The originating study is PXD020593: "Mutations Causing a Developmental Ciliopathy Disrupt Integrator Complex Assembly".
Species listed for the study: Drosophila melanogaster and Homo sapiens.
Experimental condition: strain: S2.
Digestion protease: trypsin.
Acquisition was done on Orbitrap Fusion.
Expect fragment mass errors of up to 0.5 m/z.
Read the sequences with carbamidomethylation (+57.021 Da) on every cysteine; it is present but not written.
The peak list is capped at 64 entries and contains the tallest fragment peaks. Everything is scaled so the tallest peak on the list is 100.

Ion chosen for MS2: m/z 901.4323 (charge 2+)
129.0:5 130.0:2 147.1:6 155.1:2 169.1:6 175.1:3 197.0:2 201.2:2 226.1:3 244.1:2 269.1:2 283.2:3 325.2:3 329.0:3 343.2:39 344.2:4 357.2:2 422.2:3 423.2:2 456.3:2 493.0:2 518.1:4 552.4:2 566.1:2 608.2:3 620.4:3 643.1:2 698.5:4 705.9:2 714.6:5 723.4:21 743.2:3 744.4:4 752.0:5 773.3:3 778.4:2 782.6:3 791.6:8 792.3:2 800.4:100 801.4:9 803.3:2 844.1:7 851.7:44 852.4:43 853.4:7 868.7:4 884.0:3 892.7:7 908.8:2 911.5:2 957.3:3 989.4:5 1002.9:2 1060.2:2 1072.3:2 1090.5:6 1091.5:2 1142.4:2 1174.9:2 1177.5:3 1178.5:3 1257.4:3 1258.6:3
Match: DSPGPGNSTSSATNSVPVK (prob. 99%)
Mods: none; Elemental formula: C73H120N22O31; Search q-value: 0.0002; Protein: E3 ubiquitin-protein ligase Bre1 (Bre1, Q9VRP9); Protein's organism: Drosophila melanogaster; Measured neutral mass: 1800.850 Da
Peaks accounted for: 147.1 (y1 +K) | 343.2 (y3 +PV) | 744.4 (y7) | 1090.5 (y11) | 1177.5 (y12 +S) | 723.4 (y15^2 +PGN) | 752.0 (y16^2 +G) | 800.4 (y17^2 +P) | 357.2 (b4) | 129.0 (y1-H2O) | 325.2 (y3-H2O) | 791.6 (y17-H2O^2) | 608.2 (b7-NH3) | 1142.4 (b13-NH3) | 175.1 (a2) | 1091.5 (y11 M+1)